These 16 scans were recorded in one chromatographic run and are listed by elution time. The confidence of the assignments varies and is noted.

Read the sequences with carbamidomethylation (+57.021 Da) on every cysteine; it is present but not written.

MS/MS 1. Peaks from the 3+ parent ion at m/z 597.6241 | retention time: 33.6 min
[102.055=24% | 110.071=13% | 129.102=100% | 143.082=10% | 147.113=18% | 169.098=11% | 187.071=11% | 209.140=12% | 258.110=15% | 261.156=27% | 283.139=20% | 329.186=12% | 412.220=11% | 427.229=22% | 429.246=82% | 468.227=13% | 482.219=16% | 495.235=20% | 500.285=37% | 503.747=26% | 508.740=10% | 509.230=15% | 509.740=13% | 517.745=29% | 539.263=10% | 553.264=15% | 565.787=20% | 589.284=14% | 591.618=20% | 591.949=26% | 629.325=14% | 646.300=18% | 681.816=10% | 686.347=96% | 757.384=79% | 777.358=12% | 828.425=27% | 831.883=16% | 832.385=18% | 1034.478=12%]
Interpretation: no confident match

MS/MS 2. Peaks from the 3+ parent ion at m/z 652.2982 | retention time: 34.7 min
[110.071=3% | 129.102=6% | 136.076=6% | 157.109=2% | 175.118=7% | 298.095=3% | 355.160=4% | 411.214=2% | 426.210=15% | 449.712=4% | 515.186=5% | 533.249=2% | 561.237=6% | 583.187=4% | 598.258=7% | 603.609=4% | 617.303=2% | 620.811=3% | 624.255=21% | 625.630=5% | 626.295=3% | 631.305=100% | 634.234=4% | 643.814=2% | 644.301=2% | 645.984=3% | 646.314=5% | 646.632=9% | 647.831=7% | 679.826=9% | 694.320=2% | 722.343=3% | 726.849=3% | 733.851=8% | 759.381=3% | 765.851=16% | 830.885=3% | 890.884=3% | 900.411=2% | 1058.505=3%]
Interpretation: no reliable match

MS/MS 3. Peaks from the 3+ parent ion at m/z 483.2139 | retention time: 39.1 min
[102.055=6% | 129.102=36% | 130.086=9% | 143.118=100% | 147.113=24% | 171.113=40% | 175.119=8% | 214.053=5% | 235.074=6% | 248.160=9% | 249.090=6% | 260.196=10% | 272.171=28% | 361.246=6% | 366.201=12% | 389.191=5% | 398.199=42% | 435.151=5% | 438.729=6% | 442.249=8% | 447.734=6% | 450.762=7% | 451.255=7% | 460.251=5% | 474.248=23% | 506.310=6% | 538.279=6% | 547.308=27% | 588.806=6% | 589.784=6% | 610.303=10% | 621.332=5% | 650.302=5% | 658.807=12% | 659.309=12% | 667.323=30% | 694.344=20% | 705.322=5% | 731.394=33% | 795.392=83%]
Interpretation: no reliable match

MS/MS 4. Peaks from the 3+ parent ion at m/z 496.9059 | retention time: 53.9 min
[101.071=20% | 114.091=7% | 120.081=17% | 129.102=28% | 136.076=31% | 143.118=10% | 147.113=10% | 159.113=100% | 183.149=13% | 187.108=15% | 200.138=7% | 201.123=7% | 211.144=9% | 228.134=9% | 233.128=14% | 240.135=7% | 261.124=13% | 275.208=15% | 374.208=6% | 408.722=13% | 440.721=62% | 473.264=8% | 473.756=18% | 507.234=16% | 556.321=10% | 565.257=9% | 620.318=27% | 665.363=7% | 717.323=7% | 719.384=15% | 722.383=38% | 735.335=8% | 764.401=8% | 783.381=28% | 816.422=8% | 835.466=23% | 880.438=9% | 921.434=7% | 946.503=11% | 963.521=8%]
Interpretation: [Gln->pyro-Glu]-QDPAMQKFRDNR
Certainty: 40%
Not ruled out: none found
Peak assignments: {"835.466": "y6+", "963.521": "y7+", "946.503": "y7-NH3+", "473.264": "y7-H2O++", "101.071": "imm(Q)", "120.081": "imm(F)"}
Probably co-isolated: LPYLANM[Oxidation]R [z=2] - b2+ 211.144, b3+ 374.208, y4+ 507.234, y5+ 620.318, y6+ 783.381, y7+ 880.438

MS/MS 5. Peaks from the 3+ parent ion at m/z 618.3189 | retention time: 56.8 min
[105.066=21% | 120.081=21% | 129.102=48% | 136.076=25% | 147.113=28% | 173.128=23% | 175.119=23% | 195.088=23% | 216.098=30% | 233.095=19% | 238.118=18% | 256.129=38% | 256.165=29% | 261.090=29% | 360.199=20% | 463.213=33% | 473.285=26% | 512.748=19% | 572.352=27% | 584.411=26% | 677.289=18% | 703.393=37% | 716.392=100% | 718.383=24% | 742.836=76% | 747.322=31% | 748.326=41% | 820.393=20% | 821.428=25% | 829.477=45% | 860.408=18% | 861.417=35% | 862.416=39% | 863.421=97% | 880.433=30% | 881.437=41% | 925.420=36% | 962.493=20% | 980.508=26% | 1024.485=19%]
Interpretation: GHVKDAMGEVIGANVVEK
Certainty: 85%
Not ruled out: none found
Elemental formula: C79H133N23O26S; Theoretical neutral mass: 1851.9513 Da; Explained intensity: 29%; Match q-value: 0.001; Order not shown by the fragments: G1-H2, V3-E9, G12-E17
Peak assignments: {"147.113": "y1+", "716.392": "y7+", "829.477": "y8+", "195.088": "b2+", "925.420": "b9+", "463.213": "b9++", "1024.485": "b10+", "512.748": "b10++", "129.102": "y1-H2O+", "821.428": "y16-NH3++"}
Probably co-isolated: ATTVCMVIANR [z=2] - y1+ 175.119, y3+ 360.199, y4+ 473.285, y5+ 572.352, y6+ 703.393, y7+ 863.421, y8+ 962.493

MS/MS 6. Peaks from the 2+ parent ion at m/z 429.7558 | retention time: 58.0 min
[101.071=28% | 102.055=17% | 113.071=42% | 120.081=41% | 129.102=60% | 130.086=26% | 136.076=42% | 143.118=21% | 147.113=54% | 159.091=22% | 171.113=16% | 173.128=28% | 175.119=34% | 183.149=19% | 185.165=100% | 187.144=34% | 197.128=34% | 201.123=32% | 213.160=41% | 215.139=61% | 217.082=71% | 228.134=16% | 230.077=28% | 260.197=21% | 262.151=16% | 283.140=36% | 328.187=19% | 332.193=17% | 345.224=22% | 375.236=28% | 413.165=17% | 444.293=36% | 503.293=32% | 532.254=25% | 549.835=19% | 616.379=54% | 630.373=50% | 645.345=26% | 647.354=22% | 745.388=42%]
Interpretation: EILQISR
Certainty: 85%
Not ruled out: none found
Elemental formula: C37H67N11O12; Theoretical neutral mass: 857.4971 Da; Explained intensity: 20%; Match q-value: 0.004; Order not shown by the fragments: E1-I2
Peak assignments: {"175.119": "y1+", "262.151": "y2+", "375.236": "y3+", "503.293": "y4+", "616.379": "y5+", "102.055": "a1+", "215.139": "a2+", "101.071": "imm(Q)"}

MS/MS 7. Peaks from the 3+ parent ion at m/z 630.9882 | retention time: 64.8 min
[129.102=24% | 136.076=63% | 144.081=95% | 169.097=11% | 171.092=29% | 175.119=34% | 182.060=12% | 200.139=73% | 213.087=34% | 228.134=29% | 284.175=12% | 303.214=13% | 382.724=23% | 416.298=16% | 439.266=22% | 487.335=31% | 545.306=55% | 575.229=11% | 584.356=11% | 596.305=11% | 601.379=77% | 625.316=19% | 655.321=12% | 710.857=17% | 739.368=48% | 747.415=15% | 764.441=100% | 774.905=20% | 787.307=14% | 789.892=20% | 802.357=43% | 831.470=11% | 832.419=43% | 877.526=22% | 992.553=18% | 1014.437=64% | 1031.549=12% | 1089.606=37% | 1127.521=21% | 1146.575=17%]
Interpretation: ENHTAKAM[Oxidation]DLLMFVVR
Certainty: 25%
Not ruled out: none found
Peak assignments: {"175.119": "y1+", "764.441": "y6+", "382.724": "y6++", "877.526": "y7+", "439.266": "y7++", "992.553": "y8+", "1014.437": "b9+", "1127.521": "b10+", "747.415": "y6-NH3+", "625.316": "precursor-NH3+++"}

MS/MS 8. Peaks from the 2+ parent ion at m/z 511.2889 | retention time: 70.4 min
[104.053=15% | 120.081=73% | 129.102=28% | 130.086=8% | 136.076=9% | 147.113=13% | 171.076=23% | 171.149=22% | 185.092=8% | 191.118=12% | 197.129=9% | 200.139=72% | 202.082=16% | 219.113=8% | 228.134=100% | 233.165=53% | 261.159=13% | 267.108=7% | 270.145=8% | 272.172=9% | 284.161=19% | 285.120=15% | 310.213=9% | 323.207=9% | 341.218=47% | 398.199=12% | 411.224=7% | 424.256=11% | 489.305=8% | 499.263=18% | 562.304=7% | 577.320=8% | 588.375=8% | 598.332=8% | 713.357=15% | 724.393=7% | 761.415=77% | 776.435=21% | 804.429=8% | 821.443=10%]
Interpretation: unidentified

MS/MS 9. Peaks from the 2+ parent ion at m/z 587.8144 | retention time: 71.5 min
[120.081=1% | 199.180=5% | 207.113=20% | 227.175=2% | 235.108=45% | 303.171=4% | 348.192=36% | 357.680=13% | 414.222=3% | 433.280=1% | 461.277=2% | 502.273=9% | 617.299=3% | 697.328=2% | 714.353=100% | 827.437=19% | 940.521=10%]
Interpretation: SFIIPDNVGGR
Certainty: 98%
Not ruled out: none found
Elemental formula: C52H83N15O16; Theoretical neutral mass: 1173.6142 Da; Explained intensity: 99%; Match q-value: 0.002; Protein's organism: Bacteroides intestinalis; Order not shown by the fragments: S1-F2, N7-R11
Peak assignments: {"502.273": "y5+", "617.299": "y6+", "714.353": "y7+", "357.680": "y7++", "827.437": "y8+", "414.222": "y8++", "940.521": "y9+", "235.108": "b2+", "348.192": "b3+", "461.277": "b4+", "697.328": "y7-NH3+", "207.113": "a2+", "433.280": "a4+", "199.180": "int(II-CO)", "227.175": "int(II)", "120.081": "imm(F)"}

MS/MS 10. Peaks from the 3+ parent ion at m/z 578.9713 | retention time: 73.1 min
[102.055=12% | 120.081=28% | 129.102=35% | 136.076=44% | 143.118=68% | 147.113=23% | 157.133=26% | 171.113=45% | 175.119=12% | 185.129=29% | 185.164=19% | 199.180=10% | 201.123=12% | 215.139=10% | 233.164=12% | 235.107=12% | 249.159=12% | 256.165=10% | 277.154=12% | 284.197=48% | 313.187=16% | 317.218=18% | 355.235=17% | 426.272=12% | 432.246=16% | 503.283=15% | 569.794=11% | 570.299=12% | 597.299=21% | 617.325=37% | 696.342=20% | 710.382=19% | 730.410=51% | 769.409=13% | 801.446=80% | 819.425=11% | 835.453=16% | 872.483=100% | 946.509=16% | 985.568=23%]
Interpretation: no reliable match

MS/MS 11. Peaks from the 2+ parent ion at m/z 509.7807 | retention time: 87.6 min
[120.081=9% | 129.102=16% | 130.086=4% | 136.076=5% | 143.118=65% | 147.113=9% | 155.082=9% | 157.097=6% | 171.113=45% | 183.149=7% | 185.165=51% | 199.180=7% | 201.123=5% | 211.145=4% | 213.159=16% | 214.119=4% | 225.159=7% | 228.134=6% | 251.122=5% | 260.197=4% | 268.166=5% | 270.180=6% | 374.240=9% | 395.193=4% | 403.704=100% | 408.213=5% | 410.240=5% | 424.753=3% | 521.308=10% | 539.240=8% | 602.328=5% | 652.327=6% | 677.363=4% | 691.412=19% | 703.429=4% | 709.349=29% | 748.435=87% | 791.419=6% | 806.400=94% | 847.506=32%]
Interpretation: none found
A peptide near this m/z would explain some peaks: GLVGGLFNLK [z=2] - y1+ 147.113, b2+ 171.113, y2+ 260.197, b3+ 270.180, y3+ 374.240, y4+ 521.308, y6+ 691.412, y7+ 748.435, y8+ 847.506

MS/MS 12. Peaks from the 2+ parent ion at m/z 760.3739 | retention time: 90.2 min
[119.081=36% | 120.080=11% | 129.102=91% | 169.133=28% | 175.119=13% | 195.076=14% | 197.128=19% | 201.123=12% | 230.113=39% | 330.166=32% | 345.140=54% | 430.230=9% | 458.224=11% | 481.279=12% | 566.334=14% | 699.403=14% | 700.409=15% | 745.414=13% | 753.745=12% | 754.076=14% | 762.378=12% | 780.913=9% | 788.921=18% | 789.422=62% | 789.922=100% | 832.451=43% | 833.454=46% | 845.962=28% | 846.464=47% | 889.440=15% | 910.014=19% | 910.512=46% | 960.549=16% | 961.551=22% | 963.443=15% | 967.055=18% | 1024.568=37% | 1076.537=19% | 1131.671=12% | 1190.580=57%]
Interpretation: no reliable match
A peptide near this m/z would explain some peaks: TQDIKLPSFDGLKSENIITR [z=3] - y1+ 175.119, b2+ 230.113, b3+ 345.140, b4+ 458.224, b6+ 699.403, y7+ 832.451, y8+ 960.549

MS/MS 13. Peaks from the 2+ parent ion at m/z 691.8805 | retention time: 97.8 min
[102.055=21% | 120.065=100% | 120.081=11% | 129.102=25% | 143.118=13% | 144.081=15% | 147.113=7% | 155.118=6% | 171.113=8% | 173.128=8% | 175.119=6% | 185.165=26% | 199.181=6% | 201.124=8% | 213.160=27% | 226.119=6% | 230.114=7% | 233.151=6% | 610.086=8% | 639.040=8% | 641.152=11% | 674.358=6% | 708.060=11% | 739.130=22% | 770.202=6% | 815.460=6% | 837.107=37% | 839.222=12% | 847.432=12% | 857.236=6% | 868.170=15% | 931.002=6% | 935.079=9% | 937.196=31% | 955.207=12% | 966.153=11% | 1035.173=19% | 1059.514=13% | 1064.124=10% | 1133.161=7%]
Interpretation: no peptide assigned

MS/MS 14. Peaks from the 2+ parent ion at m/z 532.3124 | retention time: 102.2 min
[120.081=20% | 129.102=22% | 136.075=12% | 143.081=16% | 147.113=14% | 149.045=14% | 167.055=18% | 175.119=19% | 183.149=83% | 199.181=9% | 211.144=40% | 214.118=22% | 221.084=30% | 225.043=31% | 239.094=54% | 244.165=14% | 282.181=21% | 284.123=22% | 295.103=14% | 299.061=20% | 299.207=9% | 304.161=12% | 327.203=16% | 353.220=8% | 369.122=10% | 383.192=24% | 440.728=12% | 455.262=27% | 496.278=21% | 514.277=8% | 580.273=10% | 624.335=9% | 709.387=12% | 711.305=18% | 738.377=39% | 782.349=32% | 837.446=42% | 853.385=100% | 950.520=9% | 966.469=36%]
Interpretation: no reliable match

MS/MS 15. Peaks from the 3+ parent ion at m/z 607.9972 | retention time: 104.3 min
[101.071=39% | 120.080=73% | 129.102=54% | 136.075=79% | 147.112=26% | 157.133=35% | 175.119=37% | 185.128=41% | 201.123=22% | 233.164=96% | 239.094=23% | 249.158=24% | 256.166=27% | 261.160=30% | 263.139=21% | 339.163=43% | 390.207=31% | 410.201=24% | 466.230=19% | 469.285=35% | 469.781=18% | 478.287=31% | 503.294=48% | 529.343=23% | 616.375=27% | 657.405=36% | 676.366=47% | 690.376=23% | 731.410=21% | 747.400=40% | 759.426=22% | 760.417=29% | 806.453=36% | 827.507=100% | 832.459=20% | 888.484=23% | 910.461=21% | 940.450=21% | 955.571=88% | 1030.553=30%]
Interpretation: no peptide assigned

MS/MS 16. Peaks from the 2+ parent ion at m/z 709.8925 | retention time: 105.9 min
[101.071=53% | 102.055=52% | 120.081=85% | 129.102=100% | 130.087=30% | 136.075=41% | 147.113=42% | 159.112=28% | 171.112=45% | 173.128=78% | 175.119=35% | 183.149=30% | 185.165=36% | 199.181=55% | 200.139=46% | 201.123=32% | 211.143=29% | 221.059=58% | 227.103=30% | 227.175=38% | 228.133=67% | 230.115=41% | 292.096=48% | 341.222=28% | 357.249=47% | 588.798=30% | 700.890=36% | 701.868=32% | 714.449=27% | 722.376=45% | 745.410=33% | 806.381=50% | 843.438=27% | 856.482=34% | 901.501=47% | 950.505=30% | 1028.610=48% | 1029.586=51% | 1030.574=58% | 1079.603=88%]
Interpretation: none found

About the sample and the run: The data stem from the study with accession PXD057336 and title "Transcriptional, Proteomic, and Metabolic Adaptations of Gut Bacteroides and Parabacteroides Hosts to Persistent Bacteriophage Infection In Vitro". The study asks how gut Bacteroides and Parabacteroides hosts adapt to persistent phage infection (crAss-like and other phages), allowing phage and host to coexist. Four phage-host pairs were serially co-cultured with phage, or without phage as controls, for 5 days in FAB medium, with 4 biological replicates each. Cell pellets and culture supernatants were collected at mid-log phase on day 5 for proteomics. Cleaved with trypsin. Fragmentation was carried out by HCD, with Orbitrap Exploris 480 as the instrument.